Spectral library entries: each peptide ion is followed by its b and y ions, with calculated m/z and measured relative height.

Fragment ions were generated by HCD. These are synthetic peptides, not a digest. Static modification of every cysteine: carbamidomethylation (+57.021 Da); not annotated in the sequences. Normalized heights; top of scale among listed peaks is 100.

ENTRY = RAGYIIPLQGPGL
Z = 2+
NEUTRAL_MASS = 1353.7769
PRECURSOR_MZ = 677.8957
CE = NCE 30
mz, I, assignment
189.123, 4.0, y2
286.176, 75.0, y3
337.703, 2.0, b6++
343.198, 61.0, y4
386.229, 5.0, b7++
448.230, 2.0, b4
471.256, 14.0, y5
535.311, 7.0, b10++
561.314, 15.0, b5
584.340, 2.0, y6
674.398, 100.0, b6
681.393, 44.0, y7
771.451, 1.0, b7
794.477, 4.0, y8
884.535, 23.0, b8
1012.594, 50.0, b9
1069.615, 39.0, b10
1070.625, 26.0, y10
1223.690, 1.0, b12
END

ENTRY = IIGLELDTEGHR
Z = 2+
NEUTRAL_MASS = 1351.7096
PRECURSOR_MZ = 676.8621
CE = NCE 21
mz, I, assignment
175.119, 6.0, y1
227.175, 39.0, b2
284.197, 20.0, b3
312.178, 3.0, y2
369.199, 9.0, y3
397.281, 13.0, b4
478.725, 2.0, y8++
498.242, 4.0, y4
526.324, 19.0, b5
535.267, 8.0, y9++
563.778, 100.0, y10++
599.290, 15.0, y5
620.320, 34.0, y11++
639.408, 7.0, b6
714.317, 27.0, y6
754.435, 8.0, b7
827.401, 30.0, y7
855.482, 1.0, b8
956.443, 39.0, y8
984.525, 2.0, b9
1069.527, 4.0, y9
1126.549, 57.0, y10
1178.605, 3.0, b11
END

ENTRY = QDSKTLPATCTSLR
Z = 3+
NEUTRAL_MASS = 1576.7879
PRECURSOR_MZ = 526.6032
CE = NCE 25
mz, I, assignment
175.119, 9.2, y1
238.645, 4.6, y4++
244.093, 7.7, b2
288.203, 4.6, y2
318.660, 16.9, y5++
337.179, 6.2, b6++
369.184, 32.3, y6++
375.235, 20.0, y3
385.706, 4.6, b7++
421.224, 6.2, b8++
453.229, 100.0, y8++
471.748, 6.2, b9++
476.283, 64.6, y4
509.771, 3.1, y9++
560.267, 1.5, b5
636.313, 76.9, y5
667.858, 15.4, y12++
673.352, 20.0, b6
725.372, 36.9, y13++
737.361, 67.7, y6
808.398, 26.1, y7
841.441, 7.7, b8
905.451, 29.2, y8
942.489, 4.6, b9
END

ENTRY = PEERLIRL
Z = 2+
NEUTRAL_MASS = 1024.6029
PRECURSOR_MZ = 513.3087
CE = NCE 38
mz, I, assignment
132.102, 18.0, y1
227.103, 21.0, b2
288.203, 12.0, y2
335.740, 26.0, y5++
400.261, 100.0, y6++
401.287, 17.0, y3
447.761, 33.0, b7++
512.246, 13.0, b4
514.371, 20.0, y4
625.330, 15.0, b5
738.414, 16.0, b6
END

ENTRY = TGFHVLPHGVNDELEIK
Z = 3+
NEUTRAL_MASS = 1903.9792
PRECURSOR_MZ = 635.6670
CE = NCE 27
mz, I, assignment
147.113, 31.0, y1
260.197, 61.0, y2
306.145, 3.0, b3
376.708, 5.0, b7++
389.239, 7.0, y3
443.204, 19.0, b4
445.238, 48.0, b8++
473.748, 44.0, b9++
502.324, 9.0, y4
523.283, 19.0, b10++
542.272, 28.0, b5
577.296, 24.0, y10++
580.304, 6.0, b11++
625.822, 39.0, y11++
631.366, 14.0, y5
637.817, 29.0, b12++
655.356, 32.0, b6
682.364, 25.0, y12++
702.339, 49.0, b13++
731.899, 31.0, y13++
746.393, 11.0, y6
752.409, 12.0, b7
758.881, 35.0, b14++
800.428, 32.0, y14++
823.402, 100.0, b15++
860.436, 33.0, y7
873.962, 7.0, y15++
879.944, 13.0, b16++
889.468, 9.0, b8
902.473, 6.0, y16++
959.504, 12.0, y8
1016.526, 58.0, y9
1153.585, 5.0, y10
1250.638, 6.0, y11
END

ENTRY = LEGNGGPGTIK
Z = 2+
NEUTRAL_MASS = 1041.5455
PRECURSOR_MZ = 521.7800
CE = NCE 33
mz, I, assignment
147.113, 12.0, y1
243.134, 33.0, b2
260.197, 6.0, y2
300.155, 4.0, b3
361.245, 4.0, y3
418.266, 2.0, y4
465.238, 3.0, y10++
515.319, 23.0, y5
572.340, 13.0, y6
629.362, 26.0, y7
743.405, 11.0, y8
800.426, 100.0, y9
929.469, 41.0, y10
END

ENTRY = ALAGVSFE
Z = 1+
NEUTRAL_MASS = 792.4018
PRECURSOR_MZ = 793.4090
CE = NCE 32
mz, I, assignment
148.060, 14.0, y1
185.128, 45.0, b2
256.166, 24.0, b3
295.129, 48.0, y2
313.187, 100.0, b4
382.161, 21.0, y3
412.255, 21.0, b5
499.287, 11.0, b6
538.251, 3.0, y5
609.288, 4.0, y6
646.356, 1.0, b7
END

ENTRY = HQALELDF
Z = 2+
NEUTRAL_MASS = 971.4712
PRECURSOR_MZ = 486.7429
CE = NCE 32
mz, I, assignment
166.086, 100.0, y1
266.125, 62.0, b2
281.113, 35.0, y2
337.162, 34.0, b3
450.246, 43.0, b4
579.289, 90.0, b5
692.373, 19.0, b6
807.400, 33.0, b7
END

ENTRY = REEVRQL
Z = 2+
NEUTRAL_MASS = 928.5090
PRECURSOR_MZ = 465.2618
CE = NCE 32
mz, I, assignment
132.102, 14.0, y1
260.160, 8.0, y2
286.151, 25.0, b2
335.685, 100.0, b5++
399.714, 30.0, b6++
415.194, 92.0, b3
416.262, 6.0, y3
514.262, 61.0, b4
515.330, 62.0, y4
644.373, 33.0, y5
670.363, 15.0, b5
773.415, 52.0, y6
END

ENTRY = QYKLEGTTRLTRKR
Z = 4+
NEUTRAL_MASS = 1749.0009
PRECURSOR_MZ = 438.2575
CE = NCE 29
mz, I, assignment
175.119, 33.3, y1
363.560, 66.7, y9+++
406.574, 33.3, y10+++
444.269, 100.0, y11+++
486.967, 77.8, y12+++
541.321, 22.2, y13+++
609.357, 11.1, y10++
665.899, 11.1, y11++
END

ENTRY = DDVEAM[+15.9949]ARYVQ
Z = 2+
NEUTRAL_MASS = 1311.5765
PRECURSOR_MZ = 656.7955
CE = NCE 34
mz, I, assignment
147.076, 100.0, y1
231.061, 89.0, b2
246.145, 19.0, y2
330.130, 48.0, b3
409.208, 2.0, y3
427.713, 2.0, y7++
452.695, 4.0, b8++
459.172, 15.0, b4
530.209, 7.0, b5
541.769, 2.0, y9++
565.309, 26.0, y4
636.346, 52.0, y5
677.245, 1.0, b6
783.382, 43.0, y6
854.419, 80.0, y7
904.383, 18.0, b8
983.461, 67.0, y8
1067.446, 19.0, b9
1082.530, 5.0, y9
1166.515, 13.0, b10
END

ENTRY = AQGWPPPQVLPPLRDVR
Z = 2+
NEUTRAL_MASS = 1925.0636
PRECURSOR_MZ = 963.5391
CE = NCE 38
mz, I, assignment
175.119, 19.0, y1
200.103, 21.0, b2
257.124, 29.0, b3
274.187, 100.0, y2
389.214, 5.0, y3
443.204, 4.0, b4
540.257, 5.0, b5
645.388, 11.0, y11++
693.914, 25.0, y12++
742.441, 37.0, y13++
755.452, 2.0, y6
835.480, 22.0, y14++
852.505, 15.0, y7
965.589, 3.0, y8
1064.657, 2.0, y9
1289.769, 7.0, y11
1386.822, 8.0, y12
1483.874, 8.0, y13
1652.891, 7.0, b15
END

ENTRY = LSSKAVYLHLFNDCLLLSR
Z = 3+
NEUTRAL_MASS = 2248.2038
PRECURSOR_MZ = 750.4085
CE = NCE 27
mz, I, assignment
175.119, 16.0, y1
201.123, 11.0, b2
262.151, 9.0, y2
375.235, 10.0, y3
416.250, 9.0, b4
487.287, 10.0, b5
500.285, 77.0, b9++
556.827, 34.0, b10++
569.290, 8.0, y9++
586.356, 12.0, b6
601.403, 8.0, y5
630.361, 17.0, b11++
687.382, 8.0, b12++
694.361, 44.0, y11++
744.896, 15.0, b13++
749.419, 9.0, b7
750.903, 77.0, y12++
761.434, 28.0, y6
832.435, 29.0, y13++
862.503, 41.0, b8
876.461, 26.0, y7
881.969, 51.0, y14++
917.488, 98.0, y15++
937.995, 10.0, b16++
981.535, 27.0, y16++
990.504, 54.0, y8
999.562, 17.0, b9
1025.051, 21.0, y17++
1068.567, 23.0, y18++
1137.572, 100.0, y9
1250.656, 51.0, y10
1387.715, 12.0, y11
END